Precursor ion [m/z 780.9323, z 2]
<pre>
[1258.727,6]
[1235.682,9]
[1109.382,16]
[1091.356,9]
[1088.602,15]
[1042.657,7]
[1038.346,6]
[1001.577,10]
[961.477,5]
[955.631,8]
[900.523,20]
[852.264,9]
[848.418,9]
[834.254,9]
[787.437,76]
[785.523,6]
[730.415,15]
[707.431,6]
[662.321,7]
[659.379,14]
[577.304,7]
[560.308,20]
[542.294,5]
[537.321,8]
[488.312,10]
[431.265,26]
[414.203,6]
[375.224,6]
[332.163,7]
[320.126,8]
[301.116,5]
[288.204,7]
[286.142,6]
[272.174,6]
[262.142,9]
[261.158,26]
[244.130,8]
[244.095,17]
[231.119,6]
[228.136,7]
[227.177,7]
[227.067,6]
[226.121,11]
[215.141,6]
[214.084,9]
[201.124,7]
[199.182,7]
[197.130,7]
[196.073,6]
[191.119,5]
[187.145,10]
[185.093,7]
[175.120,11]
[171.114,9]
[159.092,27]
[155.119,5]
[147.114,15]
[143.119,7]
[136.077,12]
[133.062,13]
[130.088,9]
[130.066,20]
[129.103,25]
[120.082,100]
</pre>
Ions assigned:
- 147.114: y1 +K
- 262.142: y2 +D
- 375.224: y3 +I
- 488.312: y4 +L
- 785.523: y7 +ALI
- 955.631: y9 +GL
- 1042.657: y10 +S
- 1258.727: y12 +DT
- 129.103: y1-H2O
- 130.088: y1-NH3
- 244.130: y2-H2O
- 214.084: b3-H2O
Plausible peptides: {"GSSADTSGLALILIDK": 0.90}
Formula: C67H117N17O25 | Mass error: +6.0 ppm | Bond coverage: 8 of 15 | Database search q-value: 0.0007 | Measured neutral mass: 1559.850 Da

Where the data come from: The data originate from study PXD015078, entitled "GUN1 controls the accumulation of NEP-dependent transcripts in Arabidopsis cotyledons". Source species: Arabidopsis thaliana. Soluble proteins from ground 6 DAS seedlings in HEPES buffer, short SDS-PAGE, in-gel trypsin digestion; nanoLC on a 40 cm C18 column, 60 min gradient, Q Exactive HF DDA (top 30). The digest was prepared with trypsin.